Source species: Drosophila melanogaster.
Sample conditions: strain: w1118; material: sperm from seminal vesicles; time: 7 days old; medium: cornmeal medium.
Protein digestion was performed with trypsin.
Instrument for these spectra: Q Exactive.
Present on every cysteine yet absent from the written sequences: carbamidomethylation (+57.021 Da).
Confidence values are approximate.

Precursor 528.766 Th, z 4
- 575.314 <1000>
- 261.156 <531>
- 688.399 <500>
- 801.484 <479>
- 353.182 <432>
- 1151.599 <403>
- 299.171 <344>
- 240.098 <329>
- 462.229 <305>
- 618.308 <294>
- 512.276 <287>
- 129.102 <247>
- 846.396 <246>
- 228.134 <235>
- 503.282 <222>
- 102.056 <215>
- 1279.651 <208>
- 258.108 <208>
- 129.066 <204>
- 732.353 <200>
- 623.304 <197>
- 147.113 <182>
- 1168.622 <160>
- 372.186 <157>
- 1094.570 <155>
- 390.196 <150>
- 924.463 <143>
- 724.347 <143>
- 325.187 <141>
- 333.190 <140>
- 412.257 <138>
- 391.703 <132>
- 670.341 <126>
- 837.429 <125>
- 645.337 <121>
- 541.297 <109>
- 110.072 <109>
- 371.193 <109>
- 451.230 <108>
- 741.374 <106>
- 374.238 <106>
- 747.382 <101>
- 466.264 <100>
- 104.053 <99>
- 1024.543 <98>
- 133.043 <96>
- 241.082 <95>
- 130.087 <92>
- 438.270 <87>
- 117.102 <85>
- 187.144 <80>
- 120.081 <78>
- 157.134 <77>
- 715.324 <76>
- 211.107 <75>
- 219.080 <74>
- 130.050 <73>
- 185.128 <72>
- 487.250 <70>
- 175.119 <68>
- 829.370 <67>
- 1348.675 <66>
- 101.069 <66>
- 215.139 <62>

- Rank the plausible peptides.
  {"M[+15.9949]REIVHIQAGQCGNQIGGK": 0.99}

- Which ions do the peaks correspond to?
  y3	261.156
b10	1151.599
b7^3	299.171
b8^2	512.276
y1-18	129.102
imm(E)	102.056
b11	1279.651
y1	147.113
b9	1094.570
b6^2	391.703
b5	645.337
imm(H)	110.072
y4	374.238
imm(M)	104.053
imm(C(cam))	133.043
y1-17	130.087
imm(Q)	101.069
Likely also present: VQALEEANNDLENK [z=3] - b2 228.134, y3 390.196, b4 412.257, y4 503.282, b5 541.297, y5 618.308, b6 670.341, y6 732.353, b7 741.374, y7 846.396